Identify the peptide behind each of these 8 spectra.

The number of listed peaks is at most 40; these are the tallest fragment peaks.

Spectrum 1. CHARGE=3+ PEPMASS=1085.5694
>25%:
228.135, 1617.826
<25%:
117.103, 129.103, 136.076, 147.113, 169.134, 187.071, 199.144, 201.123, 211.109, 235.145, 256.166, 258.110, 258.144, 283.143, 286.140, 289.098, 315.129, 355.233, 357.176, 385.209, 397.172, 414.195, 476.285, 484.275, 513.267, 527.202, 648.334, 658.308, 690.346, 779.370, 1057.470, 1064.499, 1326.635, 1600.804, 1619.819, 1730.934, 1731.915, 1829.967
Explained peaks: {"y1-H2O": 129.103, "y1": 147.113, "internal EG": 187.071, "internal VV": 199.144, "internal SL": 201.123, "b2-NH3": 211.109, "b2": 228.135, "internal GVV": 256.166, "internal QE": 258.110, "internal GSL": 258.144, "internal EGV": 286.140, "internal QEG": 315.129, "internal GVVV": 355.233, "b3": 357.176, "internal DIGV": 385.209, "b4-NH3": 397.172, "b4": 414.195, "b5": 513.267, "b11": 1057.470, "b14": 1326.635, "y14-NH3": 1600.804, "y14": 1617.826, "y15": 1730.934, "y16": 1829.967}
Top candidate: VQEGVGDGSLDIGVVVLPANEDIFHSFTIVK
Estimated probability: 90%
Mods: none; Molecular formula: C147H232N36O47; Calculated monoisotopic mass: 3253.6871 Da; Backbone bonds with an ion: 10 of 30; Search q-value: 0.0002; From protein: Uncharacterized HTH-type transcriptional regulator YwbI (ywbI, P39592); Location: 132-162; Taxon: Bacillus subtilis

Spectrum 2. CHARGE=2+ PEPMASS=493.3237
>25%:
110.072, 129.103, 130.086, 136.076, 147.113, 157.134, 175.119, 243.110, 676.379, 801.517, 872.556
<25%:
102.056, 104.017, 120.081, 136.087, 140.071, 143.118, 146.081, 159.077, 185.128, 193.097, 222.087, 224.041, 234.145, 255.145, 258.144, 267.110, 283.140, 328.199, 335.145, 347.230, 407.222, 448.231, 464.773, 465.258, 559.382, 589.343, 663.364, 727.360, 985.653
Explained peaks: {"y1-H2O": 129.103, "y1-NH3": 130.086, "y1": 147.113, "a2": 157.134, "b2": 185.128, "y2": 234.145, "y3": 347.230, "y5": 559.382, "y8": 801.517, "y9": 872.556}
Top candidate: LAGGKLVLSK
Estimated probability: 99%
Mods: none; Molecular formula: C45H84N12O12; Calculated monoisotopic mass: 984.6332 Da; Backbone bonds with an ion: 6 of 9; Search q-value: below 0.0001; From protein: Transition state regulatory protein AbrB (abrB, P08874); Location: 69-78; Taxon: Bacillus subtilis

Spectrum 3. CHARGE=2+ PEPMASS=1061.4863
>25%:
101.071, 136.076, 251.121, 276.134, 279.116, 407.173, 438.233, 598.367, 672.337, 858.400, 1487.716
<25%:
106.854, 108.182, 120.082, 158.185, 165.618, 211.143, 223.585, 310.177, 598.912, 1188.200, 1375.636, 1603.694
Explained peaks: {"immonium Q": 101.071, "immonium F": 120.082, "immonium Y": 136.076, "a2": 251.121, "internal FQ": 276.134, "b2": 279.116, "y2": 310.177, "b3": 407.173, "y4": 438.233, "y6": 672.337, "y8": 858.400}
Top candidate: MFQIDLNC[+71.0371]DLGESFGAYK
Estimated probability: 90%
From protein: 5-oxoprolinase subunit A (pxpA, P42963); Location: 1-18; Taxon: Bacillus subtilis

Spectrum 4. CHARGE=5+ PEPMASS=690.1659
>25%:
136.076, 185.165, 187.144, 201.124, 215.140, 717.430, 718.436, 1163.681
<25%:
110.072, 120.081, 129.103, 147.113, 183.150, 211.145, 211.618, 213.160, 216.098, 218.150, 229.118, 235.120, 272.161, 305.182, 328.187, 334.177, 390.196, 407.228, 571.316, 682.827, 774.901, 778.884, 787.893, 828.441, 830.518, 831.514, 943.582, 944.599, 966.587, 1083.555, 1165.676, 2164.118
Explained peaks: {"immonium H": 110.072, "immonium F": 120.081, "y1-H2O": 129.103, "immonium Y": 136.076, "y1": 147.113, "a2": 185.165, "y2-NH3": 201.124, "b2": 213.160, "y2": 218.150, "y3": 305.182, "b3": 328.187, "y11++": 682.827, "y13-H2O++": 778.884, "y13++": 787.893, "y18": 2164.118}
Top candidate: LVDLTNYLLTHPHELIPLTFFSERYESAK
Estimated probability: 90%
Mods: none; Molecular formula: C161H244N38O46; Calculated monoisotopic mass: 3445.7922 Da; Backbone bonds with an ion: 8 of 28; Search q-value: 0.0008; From protein: Purine biosynthesis transcriptional repressor PurR (purR, P37551); Location: 9-37; Taxon: Bacillus subtilis

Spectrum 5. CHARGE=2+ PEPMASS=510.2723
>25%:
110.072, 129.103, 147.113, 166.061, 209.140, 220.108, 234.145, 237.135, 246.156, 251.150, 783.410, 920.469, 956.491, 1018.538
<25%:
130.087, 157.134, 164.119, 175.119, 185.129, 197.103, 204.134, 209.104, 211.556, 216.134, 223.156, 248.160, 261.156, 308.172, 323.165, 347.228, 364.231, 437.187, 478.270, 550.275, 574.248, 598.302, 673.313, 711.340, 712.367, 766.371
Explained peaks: {"immonium H": 110.072, "y1-H2O": 129.103, "y1-NH3": 130.087, "y1": 147.113, "internal HA": 209.104, "a2": 209.140, "y2-H2O": 216.134, "internal HI-CO": 223.156, "y2": 234.145, "b2": 237.135, "internal HI": 251.150, "b3": 308.172, "y3": 347.228, "internal HANN": 437.187, "b6": 673.313, "y6": 712.367, "y7": 783.410, "y8": 920.469}
Top candidate: VHANNHISK
Estimated probability: 99%
Mods: none; Molecular formula: C43H70N16O13; Calculated monoisotopic mass: 1018.5308 Da; Backbone bonds with an ion: 6 of 8; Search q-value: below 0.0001; From protein: Ribonucleoside-diphosphate reductase subunit alpha (nrdE, P50620); Location: 367-375; Taxon: Bacillus subtilis

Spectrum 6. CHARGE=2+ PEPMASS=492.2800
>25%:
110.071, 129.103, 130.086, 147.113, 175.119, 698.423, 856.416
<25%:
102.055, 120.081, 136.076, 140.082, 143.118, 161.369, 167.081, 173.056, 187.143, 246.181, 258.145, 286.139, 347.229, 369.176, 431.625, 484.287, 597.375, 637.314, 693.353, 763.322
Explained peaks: {"immonium H": 110.071, "y1-H2O": 129.103, "y1-NH3": 130.086, "y1": 147.113, "b2": 173.056, "y2": 246.181, "a3": 258.145, "b3": 286.139, "y3": 347.229, "b4-H2O": 369.176, "y4": 484.287, "y5": 597.375, "y6": 698.423}
Top candidate: DGLTIHTVK
Estimated probability: 99%
Mods: none; Molecular formula: C43H74N12O14; Calculated monoisotopic mass: 982.5447 Da; Backbone bonds with an ion: 7 of 8; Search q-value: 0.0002; From protein: Uncharacterized methyltransferase YbaJ (ybaJ, P70976); Location: 103-111; Taxon: Bacillus subtilis

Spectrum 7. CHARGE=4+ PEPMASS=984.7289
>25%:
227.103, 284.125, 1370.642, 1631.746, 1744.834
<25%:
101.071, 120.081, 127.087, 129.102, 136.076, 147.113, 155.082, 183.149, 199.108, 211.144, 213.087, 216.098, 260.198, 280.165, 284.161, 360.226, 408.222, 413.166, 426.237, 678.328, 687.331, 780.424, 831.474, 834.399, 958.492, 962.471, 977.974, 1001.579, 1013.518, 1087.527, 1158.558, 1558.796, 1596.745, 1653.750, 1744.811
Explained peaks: {"immonium Q": 101.071, "immonium F": 120.081, "internal PG-CO": 127.087, "y1-H2O": 129.102, "immonium Y": 136.076, "y1": 147.113, "internal PG": 155.082, "internal LP-CO": 183.149, "internal PE-CO": 199.108, "internal LP": 211.144, "internal PD": 213.087, "internal SQ": 216.098, "internal PE": 227.103, "y2": 260.198, "internal PGE": 284.125, "internal PGEE": 413.166, "internal PLSQ": 426.237, "b6": 687.331, "b7": 834.399, "y8": 958.492, "b18++": 977.974, "y9": 1087.527, "y10": 1158.558, "y12": 1370.642, "y14": 1596.745, "b15": 1631.746, "y15": 1653.750, "b16": 1744.834}
Top candidate: FGTMHLFKPGEEAGELPLSQLGPEPDAEEFTSAYLK
Estimated probability: 90%
Mods: none; Molecular formula: C179H267N41O57S; Calculated monoisotopic mass: 3934.8975 Da; Backbone bonds with an ion: 13 of 35; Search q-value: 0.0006; From protein: Formamidopyrimidine-DNA glycosylase (mutM, O34403); Location: 114-149; Taxon: Bacillus subtilis

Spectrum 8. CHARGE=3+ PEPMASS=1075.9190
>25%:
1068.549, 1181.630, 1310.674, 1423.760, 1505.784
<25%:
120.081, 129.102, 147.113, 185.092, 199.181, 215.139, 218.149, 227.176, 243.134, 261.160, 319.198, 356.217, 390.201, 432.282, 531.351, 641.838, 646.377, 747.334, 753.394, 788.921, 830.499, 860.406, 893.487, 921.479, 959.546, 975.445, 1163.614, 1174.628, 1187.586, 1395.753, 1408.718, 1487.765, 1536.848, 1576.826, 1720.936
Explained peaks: {"immonium F": 120.081, "y1-H2O": 129.102, "y1": 147.113, "internal PS": 185.092, "internal II-CO": 199.181, "internal LT": 215.139, "y2": 218.149, "internal II": 227.176, "internal LE": 243.134, "internal IF": 261.160, "y3": 319.198, "internal LEI": 356.217, "internal FLE": 390.201, "y4": 432.282, "y5": 531.351, "y6": 646.377, "y14++": 753.394, "y15++": 788.921, "y8": 830.499, "y17-NH3++": 893.487, "b9": 921.479, "y9": 959.546, "b10": 1068.549, "b11-H2O": 1163.614, "y11": 1174.628, "b11": 1181.630, "b12": 1310.674, "b13": 1423.760, "y14-H2O": 1487.765, "y14": 1505.784, "b14": 1536.848, "y15": 1576.826}
Top candidate: ATAEALHNIFLEIIIAPSFSQEALDVLTAK
Estimated probability: 99%
Mods: none; Molecular formula: C148H237N35O45; Calculated monoisotopic mass: 3224.7333 Da; Backbone bonds with an ion: 17 of 29; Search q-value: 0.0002; From protein: Bifunctional purine biosynthesis protein PurH (purH, P12048); Location: 316-345; Taxon: Bacillus subtilis

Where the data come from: Sample species: Bacillus subtilis subsp. subtilis str. 168. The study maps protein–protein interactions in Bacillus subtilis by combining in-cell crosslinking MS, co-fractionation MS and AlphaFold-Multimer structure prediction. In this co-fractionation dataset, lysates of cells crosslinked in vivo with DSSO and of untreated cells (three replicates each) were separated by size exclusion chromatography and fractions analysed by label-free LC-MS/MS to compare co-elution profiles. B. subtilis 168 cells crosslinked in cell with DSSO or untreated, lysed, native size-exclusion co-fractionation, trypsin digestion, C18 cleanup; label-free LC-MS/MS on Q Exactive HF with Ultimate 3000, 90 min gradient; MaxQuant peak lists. For digestion, trypsin was used.